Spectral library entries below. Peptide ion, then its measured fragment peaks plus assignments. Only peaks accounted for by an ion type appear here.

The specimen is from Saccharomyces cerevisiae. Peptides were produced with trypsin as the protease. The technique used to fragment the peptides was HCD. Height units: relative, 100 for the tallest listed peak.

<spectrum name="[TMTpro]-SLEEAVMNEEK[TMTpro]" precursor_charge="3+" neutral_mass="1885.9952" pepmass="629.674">
<peak_list>
  <peak mass="216.097" rel="4" annotation="internal NE-CO"/>
  <peak mass="226.082" rel="3" annotation="internal NE-H2O"/>
  <peak mass="241.081" rel="3" annotation="internal EE-H2O"/>
  <peak mass="244.092" rel="6" annotation="internal NE"/>
  <peak mass="246.090" rel="8" annotation="internal MN"/>
  <peak mass="259.092" rel="3" annotation="internal EE"/>
  <peak mass="305.214" rel="8" annotation="intact tag"/>
  <peak mass="375.132" rel="4" annotation="internal MNE"/>
  <peak mass="392.246" rel="11" annotation="b_1"/>
  <peak mass="451.320" rel="49" annotation="y_1"/>
  <peak mass="487.319" rel="2" annotation="b_2-H2O"/>
  <peak mass="505.330" rel="12" annotation="b_2"/>
  <peak mass="562.351" rel="5" annotation="y_2-H2O"/>
  <peak mass="580.362" rel="32" annotation="y_2"/>
  <peak mass="634.373" rel="29" annotation="b_3"/>
  <peak mass="691.395" rel="6" annotation="y_3-H2O"/>
  <peak mass="709.405" rel="14" annotation="y_3"/>
  <peak mass="735.419" rel="5" annotation="a_4"/>
  <peak mass="763.415" rel="64" annotation="b_4"/>
  <peak mass="805.440" rel="2" annotation="y_4-H2O"/>
  <peak mass="806.419" rel="7" annotation="y_4-NH3"/>
  <peak mass="806.460" rel="5" annotation="a_5"/>
  <peak mass="816.442" rel="5" annotation="b_5-H2O"/>
  <peak mass="823.448" rel="26" annotation="y_4"/>
  <peak mass="834.453" rel="100" annotation="b_5"/>
  <peak mass="905.526" rel="5" annotation="a_6"/>
  <peak mass="915.511" rel="3" annotation="b_6-H2O"/>
  <peak mass="933.521" rel="34" annotation="b_6"/>
  <peak mass="937.462" rel="9" annotation="y_5-NH3"/>
  <peak mass="954.487" rel="11" annotation="y_5"/>
  <peak mass="1064.561" rel="4" annotation="b_7"/>
</peak_list>
</spectrum>
Certainty: near certain

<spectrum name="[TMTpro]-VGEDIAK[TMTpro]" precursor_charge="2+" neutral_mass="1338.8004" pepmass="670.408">
<peak_list>
  <peak mass="302.098" rel="3" annotation="internal GED"/>
  <peak mass="305.214" rel="33" annotation="intact tag"/>
  <peak mass="376.288" rel="28" annotation="a_1"/>
  <peak mass="404.283" rel="59" annotation="b_1"/>
  <peak mass="451.320" rel="55" annotation="y_1"/>
  <peak mass="461.304" rel="10" annotation="b_2"/>
  <peak mass="522.357" rel="47" annotation="y_2"/>
  <peak mass="562.352" rel="6" annotation="a_3"/>
  <peak mass="590.346" rel="22" annotation="b_3"/>
  <peak mass="635.440" rel="50" annotation="y_3"/>
  <peak mass="661.401" rel="10" annotation="prec-H2O^2"/>
  <peak mass="705.373" rel="100" annotation="b_4"/>
  <peak mass="750.467" rel="22" annotation="y_4"/>
  <peak mass="790.462" rel="8" annotation="a_5"/>
  <peak mass="818.456" rel="48" annotation="b_5"/>
  <peak mass="861.499" rel="5" annotation="y_5-H2O"/>
  <peak mass="879.509" rel="8" annotation="y_5"/>
  <peak mass="889.494" rel="51" annotation="b_6"/>
  <peak mass="918.520" rel="2" annotation="y_6-H2O"/>
  <peak mass="936.530" rel="75" annotation="y_6"/>
</peak_list>
</spectrum>
Certainty: near certain